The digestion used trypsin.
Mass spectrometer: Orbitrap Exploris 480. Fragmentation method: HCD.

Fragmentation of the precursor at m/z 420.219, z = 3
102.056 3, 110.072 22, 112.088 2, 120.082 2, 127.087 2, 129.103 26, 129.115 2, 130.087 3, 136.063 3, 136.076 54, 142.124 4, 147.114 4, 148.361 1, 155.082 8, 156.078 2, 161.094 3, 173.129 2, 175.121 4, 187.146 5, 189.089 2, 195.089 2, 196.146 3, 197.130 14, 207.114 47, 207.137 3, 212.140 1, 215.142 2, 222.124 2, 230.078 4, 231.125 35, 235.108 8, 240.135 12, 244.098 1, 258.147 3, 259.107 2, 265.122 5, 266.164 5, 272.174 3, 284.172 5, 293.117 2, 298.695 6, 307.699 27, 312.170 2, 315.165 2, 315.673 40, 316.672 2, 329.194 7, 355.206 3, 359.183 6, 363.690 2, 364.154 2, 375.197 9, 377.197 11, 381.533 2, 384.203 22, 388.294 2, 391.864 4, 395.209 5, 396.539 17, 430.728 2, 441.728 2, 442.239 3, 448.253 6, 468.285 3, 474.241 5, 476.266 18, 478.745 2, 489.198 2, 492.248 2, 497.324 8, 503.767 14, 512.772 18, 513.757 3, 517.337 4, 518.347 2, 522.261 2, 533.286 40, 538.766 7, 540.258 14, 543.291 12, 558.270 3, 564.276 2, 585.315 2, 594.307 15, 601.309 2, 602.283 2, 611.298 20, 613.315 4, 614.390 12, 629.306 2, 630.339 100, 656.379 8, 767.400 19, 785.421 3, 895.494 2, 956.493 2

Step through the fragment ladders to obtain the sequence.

Precursor record: m/z 420.219 | charge 3+ | neutral mass 1257.635 Da.

Beginning at water plus a proton (19.018), read the y ions from the C-terminus:
y1 175.121: +156.103 = R
y2 272.174: +97.053 = P
y3 329.194: +57.020 = G
y4 476.266: +147.072 = F
y5 533.286: +57.020 = G
y6 630.339: +97.053 = P
y7 767.400: +137.061 = H
y8 895.494: +128.094 = K
Delta mass, final y ion to intact peptide (MH+): 363.15 = an unassigned stretch

The b ladder begins at 1.007 (a proton) and is read from the N-terminus:
b2 235.108: +234.101 = maybe A + Y, or F + S, or H + P; order not shown
b3 364.154: +129.046 = E
b4 492.248: +128.094 = K
b5 629.306: +137.058 = H

That gives <234.101>EKHPGFGPR; these steps do not settle the rest.

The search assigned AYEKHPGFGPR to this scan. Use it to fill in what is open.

The gap of 234.101 is AY, calculated 234.100.
Calculated mass 1257.625 Da; observed 1257.635 Da.

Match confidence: 99%
Fragment assignments: y(1) 175.121, y(2) 272.174, y(3) 329.194, y(4) 476.266, y(5) 533.286, y(6) 630.339, y(6)++ 315.673, y(7) 767.400, y(7)++ 384.203, y(8) 895.494, y(8)++ 448.253, y(9)++ 512.772, y(10)++ 594.307, y(10)+++ 396.539, b(2) 235.108, b(3) 364.154, b(4) 492.248, b(5) 629.306, y(3)-NH3 312.170, y(6)-NH3 613.315, y(9)-H2O++ 503.767, b(4)-H2O 474.241, b(5)-H2O 611.298, a(2) 207.114, a(5) 601.309, int. PG-CO 127.087, int. PG 155.082, int. EK-H2O 240.135, int. EK 258.147, int. YE-CO 265.122, int. KH 266.164, int. YE 293.117, int. EKH-H2O 377.197, int. EKH 395.209, int. YEKH 558.270, imm. E 102.056, imm. H 110.072, imm. R-NH3 112.088, imm. F 120.082, imm. R 129.115, imm. Y 136.076
Probably mixed in: ITSGNELTSAHK (3+, m/z 419.89): y(1) 147.114, b(2) 215.142, y(2) 284.172, y(5) 543.291, b(6) 602.283, y(6) 656.379, y(7) 785.421